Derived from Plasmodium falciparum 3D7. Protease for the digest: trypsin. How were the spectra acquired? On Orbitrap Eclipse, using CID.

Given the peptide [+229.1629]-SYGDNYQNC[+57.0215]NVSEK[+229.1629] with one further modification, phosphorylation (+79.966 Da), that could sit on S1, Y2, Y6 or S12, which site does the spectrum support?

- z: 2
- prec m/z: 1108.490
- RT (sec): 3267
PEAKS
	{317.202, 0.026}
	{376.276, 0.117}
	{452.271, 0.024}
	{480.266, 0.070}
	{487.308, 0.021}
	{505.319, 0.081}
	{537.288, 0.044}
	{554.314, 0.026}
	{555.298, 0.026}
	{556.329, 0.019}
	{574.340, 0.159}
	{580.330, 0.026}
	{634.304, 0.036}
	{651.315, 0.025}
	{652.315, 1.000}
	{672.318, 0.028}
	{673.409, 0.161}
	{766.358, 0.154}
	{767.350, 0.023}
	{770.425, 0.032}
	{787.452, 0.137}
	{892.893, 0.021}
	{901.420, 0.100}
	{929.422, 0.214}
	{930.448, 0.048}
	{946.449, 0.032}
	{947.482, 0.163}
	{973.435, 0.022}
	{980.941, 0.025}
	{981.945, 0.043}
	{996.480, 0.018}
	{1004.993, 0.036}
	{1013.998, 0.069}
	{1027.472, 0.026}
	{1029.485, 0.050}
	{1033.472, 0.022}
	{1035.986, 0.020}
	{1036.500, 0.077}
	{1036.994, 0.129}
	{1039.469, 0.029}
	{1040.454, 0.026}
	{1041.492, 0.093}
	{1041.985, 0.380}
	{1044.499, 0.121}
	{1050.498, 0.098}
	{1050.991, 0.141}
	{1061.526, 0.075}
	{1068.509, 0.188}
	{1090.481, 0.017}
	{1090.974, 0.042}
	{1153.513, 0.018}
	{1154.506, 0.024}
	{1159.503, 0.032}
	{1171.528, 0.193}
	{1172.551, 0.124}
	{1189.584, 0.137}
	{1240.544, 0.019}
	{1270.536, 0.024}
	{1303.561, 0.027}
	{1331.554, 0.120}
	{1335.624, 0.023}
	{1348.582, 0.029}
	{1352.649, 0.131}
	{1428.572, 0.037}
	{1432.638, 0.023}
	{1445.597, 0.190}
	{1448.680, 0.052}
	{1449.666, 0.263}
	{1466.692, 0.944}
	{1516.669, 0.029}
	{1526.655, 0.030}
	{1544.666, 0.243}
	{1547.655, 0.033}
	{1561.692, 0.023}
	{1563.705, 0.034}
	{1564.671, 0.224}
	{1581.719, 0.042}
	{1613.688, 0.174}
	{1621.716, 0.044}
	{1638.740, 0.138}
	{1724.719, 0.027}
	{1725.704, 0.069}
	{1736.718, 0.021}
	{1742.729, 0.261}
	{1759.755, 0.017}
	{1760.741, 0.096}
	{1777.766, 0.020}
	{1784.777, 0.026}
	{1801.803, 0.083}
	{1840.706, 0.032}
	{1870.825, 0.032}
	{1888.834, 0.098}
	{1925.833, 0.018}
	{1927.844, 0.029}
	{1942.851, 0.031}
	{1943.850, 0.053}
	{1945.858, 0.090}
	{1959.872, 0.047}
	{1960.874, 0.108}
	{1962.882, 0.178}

Modification at S12 explains b6 at 929.422, b8 at 1171.528 and b11 at 1544.666; modification at Y6 does not. S12, not Y2, is consistent with b4 at 652.315, b11 at 1544.666 and y10 at 1564.671. Putting the modification on S12 matches b4 at 652.315, b11 at 1544.666 and y10 at 1564.671; putting it on S1 does not. The position is S12, as in [+229.1629]-SYGDNYQNC[+57.0215]NVS[+79.9663]EK[+229.1629].

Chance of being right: 99%
Fragment annotation:
| m/z | ion |
|---|---|
| 652.315 | b4 |
| 1466.692 | y10-H3PO4 |
| 1742.729 | b13-H3PO4 |
| 1544.666 | b11 |
| 1564.671 | y10 |
| 929.422 | b6 |
| 1171.528 | b8 |
| 1445.597 | b10 |
| 1613.688 | b12-H3PO4 |
| 947.482 | y6-H3PO4 |
| 673.409 | y4-H3PO4 |
| 574.340 | y3-H3PO4 |
| 766.358 | b5 |
| 1638.740 | y12-H3PO4 |
| 787.452 | y5-H3PO4 |
| 1189.584 | y8-H3PO4 |
| 1352.649 | y9-H3PO4 |
| 1331.554 | b9 |
| 376.276 | y1 |
| 901.420 | a6 |
| 1801.803 | y13-H3PO4 |
| 505.319 | y2 |
| 1061.526 | y7-H3PO4 |
| 480.266 | b2 |
| 537.288 | b3 |
| 1581.719 | y11-H3PO4 |
| 1428.572 | b10-NH3 |
| 634.304 | b4-H2O |
| 1547.655 | y10-NH3 |
| 1159.503 | y7 |
| 1840.706 | b13 |
| 1526.655 | b11-H2O |
| 1516.669 | a11 |
| 1039.469 | b7-H2O |
| 672.318 | y3 |
| 1303.561 | a9 |
| 317.202 | b1 |
| 1040.454 | b7-NH3 |
| 1270.536 | y8-NH3 |
| 452.271 | a2 |
| 1154.506 | b8-NH3 |
| 487.308 | y2-H2O |
| 1736.718 | y12 |
| 1153.513 | b8-H2O |